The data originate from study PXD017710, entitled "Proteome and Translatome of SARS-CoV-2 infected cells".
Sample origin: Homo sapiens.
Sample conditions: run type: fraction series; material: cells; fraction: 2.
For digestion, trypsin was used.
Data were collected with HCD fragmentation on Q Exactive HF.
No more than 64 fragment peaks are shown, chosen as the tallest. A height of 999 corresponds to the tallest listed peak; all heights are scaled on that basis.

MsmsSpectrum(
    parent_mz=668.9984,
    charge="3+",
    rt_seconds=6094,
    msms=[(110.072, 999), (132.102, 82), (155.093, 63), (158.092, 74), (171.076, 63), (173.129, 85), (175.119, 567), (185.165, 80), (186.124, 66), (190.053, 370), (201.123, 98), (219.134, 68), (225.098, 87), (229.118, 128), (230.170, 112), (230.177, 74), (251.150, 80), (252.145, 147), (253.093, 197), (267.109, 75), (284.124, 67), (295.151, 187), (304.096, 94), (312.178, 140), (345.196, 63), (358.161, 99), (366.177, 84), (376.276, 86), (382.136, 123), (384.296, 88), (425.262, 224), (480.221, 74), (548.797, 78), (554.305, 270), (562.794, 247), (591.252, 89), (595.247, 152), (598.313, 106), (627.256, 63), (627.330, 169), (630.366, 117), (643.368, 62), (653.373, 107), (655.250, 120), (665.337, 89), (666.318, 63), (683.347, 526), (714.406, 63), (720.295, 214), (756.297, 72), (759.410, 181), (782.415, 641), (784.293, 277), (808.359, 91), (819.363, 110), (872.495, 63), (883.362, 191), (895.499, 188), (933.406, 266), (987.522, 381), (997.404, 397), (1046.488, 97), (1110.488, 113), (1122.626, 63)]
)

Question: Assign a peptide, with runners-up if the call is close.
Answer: [Acetyl]-M[Oxidation]NVDHEVNLLVEEIHR (high)

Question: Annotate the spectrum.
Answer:
  110.072 imm. H
  158.092 y_1-NH3
  175.119 y_1
  190.053 b_1
  201.123 int(EV-CO)
  225.098 int(DH-CO)
  229.118 int(EV)
  251.150 int(IH)
  253.093 int(DH)
  267.109 int(HE)
  295.151 y_2-NH3
  304.096 b_2
  312.178 y_2
  358.161 int(VEE)
  366.177 int(HEV)
  382.136 int(DHE)
  425.262 y_3
  480.221 int(HEVN)
  554.305 y_4
  591.252 b_5-CH4SO
  627.256 a_5
  655.250 b_5
  665.337 y_5-H2O
  666.318 y_5-NH3
  683.347 y_5
  720.295 b_6-CH4SO
  756.297 a_6
  782.415 y_6
  784.293 b_6
  819.363 b_7-CH4SO
  883.362 b_7
  895.499 y_7
  933.406 b_8-CH4SO
  997.404 b_8
  1046.488 b_9-CH4SO
  1110.488 b_9
  1122.626 y_9

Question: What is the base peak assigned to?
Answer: m/z 110.072 represents imm. H, namely the immonium ion of histidine.

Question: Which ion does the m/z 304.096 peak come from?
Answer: m/z: 304.096 | Ion: b_2 | Description: the first 2 residues (MN), charge 1+